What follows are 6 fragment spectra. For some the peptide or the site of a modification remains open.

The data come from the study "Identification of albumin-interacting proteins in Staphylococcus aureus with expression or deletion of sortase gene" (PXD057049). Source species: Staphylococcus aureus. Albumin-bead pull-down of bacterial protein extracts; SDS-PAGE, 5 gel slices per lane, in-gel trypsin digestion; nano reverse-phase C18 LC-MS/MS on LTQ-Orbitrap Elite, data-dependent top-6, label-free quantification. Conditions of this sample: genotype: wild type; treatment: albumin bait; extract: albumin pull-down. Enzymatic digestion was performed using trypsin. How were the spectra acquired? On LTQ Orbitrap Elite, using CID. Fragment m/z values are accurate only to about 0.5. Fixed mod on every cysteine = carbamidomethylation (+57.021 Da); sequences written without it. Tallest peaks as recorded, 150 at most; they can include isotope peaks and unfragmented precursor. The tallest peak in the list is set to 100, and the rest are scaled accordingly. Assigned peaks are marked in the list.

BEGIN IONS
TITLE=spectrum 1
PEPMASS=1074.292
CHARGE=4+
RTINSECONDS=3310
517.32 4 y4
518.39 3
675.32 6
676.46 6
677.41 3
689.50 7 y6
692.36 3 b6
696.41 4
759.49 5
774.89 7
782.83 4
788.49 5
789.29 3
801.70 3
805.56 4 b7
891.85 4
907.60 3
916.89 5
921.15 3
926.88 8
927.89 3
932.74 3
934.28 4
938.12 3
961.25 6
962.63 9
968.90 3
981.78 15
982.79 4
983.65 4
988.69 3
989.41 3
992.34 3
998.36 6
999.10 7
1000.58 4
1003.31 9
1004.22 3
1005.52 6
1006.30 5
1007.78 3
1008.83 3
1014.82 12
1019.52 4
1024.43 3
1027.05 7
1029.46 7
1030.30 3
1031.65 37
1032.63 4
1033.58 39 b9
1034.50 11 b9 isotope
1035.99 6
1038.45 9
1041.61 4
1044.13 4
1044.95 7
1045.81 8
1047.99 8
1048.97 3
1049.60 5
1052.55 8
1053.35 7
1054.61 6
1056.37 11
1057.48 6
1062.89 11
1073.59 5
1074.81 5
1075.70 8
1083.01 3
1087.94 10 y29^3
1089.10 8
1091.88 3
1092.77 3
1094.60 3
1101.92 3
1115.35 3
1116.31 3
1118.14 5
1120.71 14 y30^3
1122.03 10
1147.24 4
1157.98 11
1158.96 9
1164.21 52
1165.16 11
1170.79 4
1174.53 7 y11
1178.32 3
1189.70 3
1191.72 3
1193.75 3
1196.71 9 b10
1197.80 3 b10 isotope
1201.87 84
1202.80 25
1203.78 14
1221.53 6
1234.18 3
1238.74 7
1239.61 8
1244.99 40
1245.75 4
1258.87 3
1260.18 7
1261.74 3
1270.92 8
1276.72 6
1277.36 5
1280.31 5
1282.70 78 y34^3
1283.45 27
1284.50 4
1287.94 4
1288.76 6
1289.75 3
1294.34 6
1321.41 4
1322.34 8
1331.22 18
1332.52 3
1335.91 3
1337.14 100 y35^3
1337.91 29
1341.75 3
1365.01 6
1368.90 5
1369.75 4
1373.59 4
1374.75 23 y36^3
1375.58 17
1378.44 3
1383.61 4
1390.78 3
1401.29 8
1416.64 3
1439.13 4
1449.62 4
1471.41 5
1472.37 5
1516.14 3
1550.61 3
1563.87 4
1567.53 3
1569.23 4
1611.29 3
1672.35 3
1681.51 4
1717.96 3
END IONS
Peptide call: TAIYNEIEVYGVYHGYQGLLNDDIHKLELGSVGDTIQR selected as M+1, 0.98
Calculated monoisotopic mass: 4292.1390 Da; Matched intensity: 24%; Protein: ATP-dependent 6-phosphofructokinase (pfkA, P65694)

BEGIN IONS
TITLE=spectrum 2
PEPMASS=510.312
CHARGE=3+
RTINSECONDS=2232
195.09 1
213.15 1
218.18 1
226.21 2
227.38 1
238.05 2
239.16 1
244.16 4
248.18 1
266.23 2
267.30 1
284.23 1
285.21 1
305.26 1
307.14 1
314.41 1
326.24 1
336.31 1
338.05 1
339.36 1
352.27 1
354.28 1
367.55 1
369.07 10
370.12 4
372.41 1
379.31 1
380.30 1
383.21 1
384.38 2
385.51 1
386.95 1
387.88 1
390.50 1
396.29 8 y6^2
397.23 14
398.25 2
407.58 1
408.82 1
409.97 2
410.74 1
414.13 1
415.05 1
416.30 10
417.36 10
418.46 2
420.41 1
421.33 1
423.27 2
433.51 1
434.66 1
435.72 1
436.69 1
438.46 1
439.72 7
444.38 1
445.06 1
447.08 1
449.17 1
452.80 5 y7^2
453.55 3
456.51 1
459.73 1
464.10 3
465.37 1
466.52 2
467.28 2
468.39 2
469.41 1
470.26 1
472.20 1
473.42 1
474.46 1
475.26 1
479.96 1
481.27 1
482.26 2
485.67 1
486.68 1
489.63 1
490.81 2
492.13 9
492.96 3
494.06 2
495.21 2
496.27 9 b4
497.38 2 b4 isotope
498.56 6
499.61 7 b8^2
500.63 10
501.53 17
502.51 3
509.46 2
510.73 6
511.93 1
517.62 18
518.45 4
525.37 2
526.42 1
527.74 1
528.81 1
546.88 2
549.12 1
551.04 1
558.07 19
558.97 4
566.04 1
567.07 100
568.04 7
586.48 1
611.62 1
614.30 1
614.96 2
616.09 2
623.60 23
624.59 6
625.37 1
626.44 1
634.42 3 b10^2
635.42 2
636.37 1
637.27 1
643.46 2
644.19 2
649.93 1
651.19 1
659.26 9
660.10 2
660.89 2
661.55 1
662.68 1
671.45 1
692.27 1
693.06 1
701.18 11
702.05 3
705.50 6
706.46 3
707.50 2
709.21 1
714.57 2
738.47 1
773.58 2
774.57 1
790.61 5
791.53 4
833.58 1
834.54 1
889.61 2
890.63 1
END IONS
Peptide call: IIRLQLPYNRNK selected as M+1, 0.30; alternatively LKVINGLFLNELR, 0.20; alternatively none of these, 0.50
More than one sequence is compatible with the scan.

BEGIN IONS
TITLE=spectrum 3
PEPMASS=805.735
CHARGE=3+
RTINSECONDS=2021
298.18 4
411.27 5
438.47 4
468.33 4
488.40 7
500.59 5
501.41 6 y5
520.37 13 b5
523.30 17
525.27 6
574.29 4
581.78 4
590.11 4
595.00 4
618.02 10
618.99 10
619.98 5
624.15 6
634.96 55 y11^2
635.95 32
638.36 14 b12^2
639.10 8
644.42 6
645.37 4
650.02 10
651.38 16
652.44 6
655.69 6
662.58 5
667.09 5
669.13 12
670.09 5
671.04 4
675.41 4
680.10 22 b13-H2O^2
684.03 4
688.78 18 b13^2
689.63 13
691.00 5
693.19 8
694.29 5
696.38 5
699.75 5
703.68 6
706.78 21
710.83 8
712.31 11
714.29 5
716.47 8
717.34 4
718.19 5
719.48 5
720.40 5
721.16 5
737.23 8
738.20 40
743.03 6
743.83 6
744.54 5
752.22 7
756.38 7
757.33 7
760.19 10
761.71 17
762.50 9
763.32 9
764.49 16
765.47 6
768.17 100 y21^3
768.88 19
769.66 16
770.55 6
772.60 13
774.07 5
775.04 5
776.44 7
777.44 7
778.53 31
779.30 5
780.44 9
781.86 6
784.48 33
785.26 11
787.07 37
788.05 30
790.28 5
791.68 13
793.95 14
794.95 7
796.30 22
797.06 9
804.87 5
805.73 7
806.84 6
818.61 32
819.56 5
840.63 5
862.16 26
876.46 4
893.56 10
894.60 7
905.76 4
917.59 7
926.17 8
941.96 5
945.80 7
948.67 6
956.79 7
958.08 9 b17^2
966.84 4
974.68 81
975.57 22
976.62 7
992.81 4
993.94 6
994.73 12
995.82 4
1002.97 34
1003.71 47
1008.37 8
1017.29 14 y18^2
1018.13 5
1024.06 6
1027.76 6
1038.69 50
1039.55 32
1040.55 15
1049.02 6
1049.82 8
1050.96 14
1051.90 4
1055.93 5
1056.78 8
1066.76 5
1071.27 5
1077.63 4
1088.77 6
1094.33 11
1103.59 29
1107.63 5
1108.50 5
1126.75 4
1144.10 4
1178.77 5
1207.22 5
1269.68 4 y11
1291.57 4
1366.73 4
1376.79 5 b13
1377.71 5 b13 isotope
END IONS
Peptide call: LGIVHTPHGSFETPM[+15.9949]FM[+15.9949]PVGTK, 0.25; alternatively none of these, 0.75

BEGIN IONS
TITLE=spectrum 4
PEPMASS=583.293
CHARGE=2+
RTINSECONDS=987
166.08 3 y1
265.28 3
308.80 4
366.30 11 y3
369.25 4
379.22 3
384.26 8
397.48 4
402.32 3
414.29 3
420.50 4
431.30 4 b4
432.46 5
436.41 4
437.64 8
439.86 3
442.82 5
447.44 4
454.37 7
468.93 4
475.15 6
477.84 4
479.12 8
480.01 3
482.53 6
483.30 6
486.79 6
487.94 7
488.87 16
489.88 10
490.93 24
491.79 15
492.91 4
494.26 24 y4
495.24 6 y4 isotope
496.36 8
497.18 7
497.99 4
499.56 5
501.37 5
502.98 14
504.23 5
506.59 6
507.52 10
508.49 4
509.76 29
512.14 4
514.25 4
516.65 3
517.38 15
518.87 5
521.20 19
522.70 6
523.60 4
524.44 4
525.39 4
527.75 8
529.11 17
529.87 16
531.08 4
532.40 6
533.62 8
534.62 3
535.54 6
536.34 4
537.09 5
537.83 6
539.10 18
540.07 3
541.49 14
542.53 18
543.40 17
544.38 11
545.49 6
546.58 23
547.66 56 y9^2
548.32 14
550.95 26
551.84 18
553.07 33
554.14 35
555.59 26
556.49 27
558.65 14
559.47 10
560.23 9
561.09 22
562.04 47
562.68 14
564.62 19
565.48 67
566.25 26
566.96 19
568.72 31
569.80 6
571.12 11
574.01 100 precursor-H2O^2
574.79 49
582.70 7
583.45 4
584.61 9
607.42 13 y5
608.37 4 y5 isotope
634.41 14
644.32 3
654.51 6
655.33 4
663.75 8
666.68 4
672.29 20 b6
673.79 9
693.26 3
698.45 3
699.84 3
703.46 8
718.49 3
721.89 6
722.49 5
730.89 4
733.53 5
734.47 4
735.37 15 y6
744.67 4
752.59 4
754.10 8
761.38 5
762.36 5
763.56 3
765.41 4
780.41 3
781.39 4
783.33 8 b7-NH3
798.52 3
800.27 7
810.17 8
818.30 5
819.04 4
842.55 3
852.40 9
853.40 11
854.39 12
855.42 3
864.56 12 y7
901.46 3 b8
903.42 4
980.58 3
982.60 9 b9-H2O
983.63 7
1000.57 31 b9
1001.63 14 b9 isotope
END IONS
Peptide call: ATEEQLKTVM[+15.9949], 0.99
Calculated monoisotopic mass: 1164.5696 Da; Matched intensity: 20%; Protein: Albumin (ALB, P02769)

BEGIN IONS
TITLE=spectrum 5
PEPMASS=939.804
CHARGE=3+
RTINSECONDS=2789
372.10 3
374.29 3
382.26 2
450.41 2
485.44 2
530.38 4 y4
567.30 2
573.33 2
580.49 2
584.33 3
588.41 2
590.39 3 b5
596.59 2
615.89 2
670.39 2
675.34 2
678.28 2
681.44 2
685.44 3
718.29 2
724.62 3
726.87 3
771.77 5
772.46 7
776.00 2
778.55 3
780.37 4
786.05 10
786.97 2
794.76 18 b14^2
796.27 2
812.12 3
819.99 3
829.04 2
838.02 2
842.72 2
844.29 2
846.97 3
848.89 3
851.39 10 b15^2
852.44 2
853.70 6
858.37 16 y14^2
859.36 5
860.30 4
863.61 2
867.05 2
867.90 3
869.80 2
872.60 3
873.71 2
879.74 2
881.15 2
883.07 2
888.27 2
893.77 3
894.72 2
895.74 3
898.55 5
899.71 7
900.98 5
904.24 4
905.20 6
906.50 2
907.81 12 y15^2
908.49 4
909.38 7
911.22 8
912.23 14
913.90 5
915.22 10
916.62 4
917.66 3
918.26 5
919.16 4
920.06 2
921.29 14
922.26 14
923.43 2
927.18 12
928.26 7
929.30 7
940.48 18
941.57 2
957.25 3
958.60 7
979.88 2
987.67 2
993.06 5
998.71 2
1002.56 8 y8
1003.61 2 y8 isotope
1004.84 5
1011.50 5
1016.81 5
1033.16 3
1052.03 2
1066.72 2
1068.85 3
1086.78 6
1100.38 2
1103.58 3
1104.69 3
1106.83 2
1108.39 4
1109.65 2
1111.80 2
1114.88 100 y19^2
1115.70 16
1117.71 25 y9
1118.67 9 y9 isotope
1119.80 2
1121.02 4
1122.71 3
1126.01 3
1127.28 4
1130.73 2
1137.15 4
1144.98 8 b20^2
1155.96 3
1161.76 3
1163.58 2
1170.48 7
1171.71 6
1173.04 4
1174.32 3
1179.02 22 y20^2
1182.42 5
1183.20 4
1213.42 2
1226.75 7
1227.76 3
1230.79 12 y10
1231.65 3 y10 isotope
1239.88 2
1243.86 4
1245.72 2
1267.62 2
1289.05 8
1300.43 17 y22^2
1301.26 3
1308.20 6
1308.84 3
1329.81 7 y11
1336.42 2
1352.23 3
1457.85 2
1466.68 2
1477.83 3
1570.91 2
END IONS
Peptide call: AFNEQPFAVVKEQVIN[+0.9840]GQTWYYGK, 0.98
Calculated monoisotopic mass: 2816.3810 Da; Matched intensity: 35%

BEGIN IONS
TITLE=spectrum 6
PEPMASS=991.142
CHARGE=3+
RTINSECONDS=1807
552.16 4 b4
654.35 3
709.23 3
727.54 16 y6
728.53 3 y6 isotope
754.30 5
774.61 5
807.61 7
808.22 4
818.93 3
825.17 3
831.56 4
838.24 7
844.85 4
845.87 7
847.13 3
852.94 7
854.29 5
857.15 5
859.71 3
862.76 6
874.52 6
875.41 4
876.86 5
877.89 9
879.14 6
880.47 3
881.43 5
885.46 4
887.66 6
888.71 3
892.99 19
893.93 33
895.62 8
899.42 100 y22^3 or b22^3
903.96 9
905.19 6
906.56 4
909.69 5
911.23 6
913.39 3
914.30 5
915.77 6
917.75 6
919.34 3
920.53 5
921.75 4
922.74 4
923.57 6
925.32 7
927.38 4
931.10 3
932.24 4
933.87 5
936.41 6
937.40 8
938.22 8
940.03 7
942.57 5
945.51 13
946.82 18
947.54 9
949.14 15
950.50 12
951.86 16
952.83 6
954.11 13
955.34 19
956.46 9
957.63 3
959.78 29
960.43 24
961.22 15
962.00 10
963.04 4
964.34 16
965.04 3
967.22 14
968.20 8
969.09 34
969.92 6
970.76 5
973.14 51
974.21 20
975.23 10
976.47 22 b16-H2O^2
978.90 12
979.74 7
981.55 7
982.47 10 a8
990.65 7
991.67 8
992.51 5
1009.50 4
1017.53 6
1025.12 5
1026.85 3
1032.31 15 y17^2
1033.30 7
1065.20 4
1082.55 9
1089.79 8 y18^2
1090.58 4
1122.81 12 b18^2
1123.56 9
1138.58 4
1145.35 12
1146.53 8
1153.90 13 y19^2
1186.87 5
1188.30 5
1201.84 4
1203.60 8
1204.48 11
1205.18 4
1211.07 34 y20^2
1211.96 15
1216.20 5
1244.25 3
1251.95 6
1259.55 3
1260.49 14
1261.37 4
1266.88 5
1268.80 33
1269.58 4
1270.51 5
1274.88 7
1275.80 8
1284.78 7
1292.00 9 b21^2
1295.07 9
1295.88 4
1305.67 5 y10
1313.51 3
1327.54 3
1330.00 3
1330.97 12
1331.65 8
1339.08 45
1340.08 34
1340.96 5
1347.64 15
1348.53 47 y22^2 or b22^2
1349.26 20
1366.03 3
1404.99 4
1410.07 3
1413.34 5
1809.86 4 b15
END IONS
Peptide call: YICDNQDTISSKLKE[+14.0157]CCDKPLLEK, 0.55; alternatively YICDNQDTISSKLKECCD[+14.0157]KPLLEK, 0.20; alternatively none of these, 0.25
The doubt is over which residue is modified.